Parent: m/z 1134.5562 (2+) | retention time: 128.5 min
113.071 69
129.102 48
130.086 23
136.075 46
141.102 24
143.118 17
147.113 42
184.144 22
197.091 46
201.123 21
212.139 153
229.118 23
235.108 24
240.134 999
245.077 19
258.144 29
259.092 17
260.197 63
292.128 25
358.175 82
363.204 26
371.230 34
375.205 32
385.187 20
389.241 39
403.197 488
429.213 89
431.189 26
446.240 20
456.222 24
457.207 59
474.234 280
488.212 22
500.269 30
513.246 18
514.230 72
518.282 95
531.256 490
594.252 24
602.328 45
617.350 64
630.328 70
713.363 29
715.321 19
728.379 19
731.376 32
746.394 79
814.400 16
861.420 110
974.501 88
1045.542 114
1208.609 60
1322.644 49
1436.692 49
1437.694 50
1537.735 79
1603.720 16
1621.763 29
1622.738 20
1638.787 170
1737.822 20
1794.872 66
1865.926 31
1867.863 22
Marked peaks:
ion	m/z
y1 +K	147.113
y2 +L	260.197
y3 +E	389.241
y4 +E	518.282
y5 +V	617.350
y6 +E	746.394
y7 +D	861.420
y8 +L	974.501
y9 +A	1045.542
y10 +Y	1208.609
y11 +N	1322.644
y12 +N	1436.692
y13 +T	1537.735
y14 +T	1638.787
y16 +GV	1794.872
y17 +A	1865.926
b2 +[+26.0157]-VN	240.134
b3 +Y	403.197
b4 +A	474.234
b5 +G	531.256
b6 +V	630.328
b7 +T	731.376
y1-18	129.102
y1-17	130.086
y3-18	371.230
y4-18	500.269
y6-18	728.379
y14-17	1621.763
b3-18	385.187
b4-18	456.222
b4-17	457.207
b5-18	513.246
b5-17	514.230
b7-18	713.363
a2	212.139
a3	375.205
a4	446.240
a6	602.328
internal VT	201.123
internal LD	229.118
internal YA	235.108
internal DE	245.077
internal GVT	258.144
internal EE	259.092
internal YAG	292.128
internal TTNN	431.189
immonium Y	136.075
y12 isotope	1437.694
First choice: [+26.0157]-VNYAGVTTNNYALDEVEELK
Probability correct: 0.80

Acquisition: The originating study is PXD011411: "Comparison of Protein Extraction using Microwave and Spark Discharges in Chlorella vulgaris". Species of origin: Chlorella vulgaris. The sample: material: whole cells; treatment: spark discharge; extract: pellet; time: directly processed. The protease here was trypsin. MS2 spectra: HCD, acquired on Q Exactive.